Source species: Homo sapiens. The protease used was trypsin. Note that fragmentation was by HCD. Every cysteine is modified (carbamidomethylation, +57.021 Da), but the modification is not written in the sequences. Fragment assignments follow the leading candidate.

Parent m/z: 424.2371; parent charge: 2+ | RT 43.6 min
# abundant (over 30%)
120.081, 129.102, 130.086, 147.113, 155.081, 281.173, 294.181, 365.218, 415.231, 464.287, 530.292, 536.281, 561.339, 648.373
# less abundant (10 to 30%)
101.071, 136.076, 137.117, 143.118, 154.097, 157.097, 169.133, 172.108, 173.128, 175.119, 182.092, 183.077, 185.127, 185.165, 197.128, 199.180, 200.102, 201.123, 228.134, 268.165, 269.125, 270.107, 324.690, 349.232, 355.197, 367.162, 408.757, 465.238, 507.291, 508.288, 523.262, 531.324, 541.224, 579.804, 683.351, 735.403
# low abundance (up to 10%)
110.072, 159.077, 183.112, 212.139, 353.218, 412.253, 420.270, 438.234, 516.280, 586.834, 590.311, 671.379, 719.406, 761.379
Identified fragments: a1 = 101.071; immonium F = 120.081; y1-H2O = 129.102; y1-NH3 = 130.086; y1 = 147.113; internal AS = 159.077; internal PV-CO = 169.133; a2 = 172.108; b2-H2O = 182.092; b2-NH3 = 183.077; internal PV = 197.128; b2 = 200.102; internal PVA = 268.165; b3-H2O = 269.125; b3-NH3 = 270.107; y5²⁺ = 281.173; y2 = 294.181; y6²⁺ = 324.690; internal ASPV = 355.197; y3 = 365.218; b4-NH3 = 367.162; prec-H2O²⁺ = 415.231; y4 = 464.287; b6-H2O = 536.281; y5 = 561.339; y6 = 648.373; b7-H2O = 683.351; y7 = 719.406
Shortlist: {"QASPVAFK": 0.99}
Molecular formula: C39H62N10O11 | Theoretical neutral mass: 846.4600 Da | Precursor error: -0.4 ppm | Bond coverage: 7 of 7 | Source protein: Neuropeptide Y receptor type 1 (NPY1R, P25929) | Position in protein: 366-373 | Organism: Homo sapiens | Observed mass: 846.460 Da